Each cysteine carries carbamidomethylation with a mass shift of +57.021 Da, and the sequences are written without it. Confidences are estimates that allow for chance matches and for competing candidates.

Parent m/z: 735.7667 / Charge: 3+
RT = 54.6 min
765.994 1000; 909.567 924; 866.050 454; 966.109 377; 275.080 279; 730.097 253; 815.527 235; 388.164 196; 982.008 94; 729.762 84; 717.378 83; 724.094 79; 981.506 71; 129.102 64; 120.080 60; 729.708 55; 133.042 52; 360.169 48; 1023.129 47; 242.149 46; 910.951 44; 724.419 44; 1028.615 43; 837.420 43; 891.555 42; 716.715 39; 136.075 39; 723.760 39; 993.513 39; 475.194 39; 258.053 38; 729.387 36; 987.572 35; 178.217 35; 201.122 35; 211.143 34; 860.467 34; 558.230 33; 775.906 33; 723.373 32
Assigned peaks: y15(2+) (765.994); y16(2+) (815.527); y17(2+) (866.050); y18(2+) (909.567); y19(2+) (966.109); y20(2+) (1023.129); b2 (275.080); b3 (388.164); b4 (475.194); b2-17 (258.053); b5-18 (558.230); a1 (133.042); a3 (360.169); p-18(3+) (729.762); p-17(3+) (730.097); int. LS (201.122); int. LP (211.143); int. GLA (242.149)
Interpretation: CNLSTVPGLALARLPALVALR, probability 90%
Mods: only the fixed ones; Chemical formula: C98H173N29O26S; Calculated monoisotopic mass: 2204.2827 Da; Mass error: -2.0 ppm; Matched intensity: 79%; Order taken from the database: P7-R21

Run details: Conditions of this sample: run type: standard. Spectra were acquired by HCD fragmentation. The sample consists of synthetic peptides.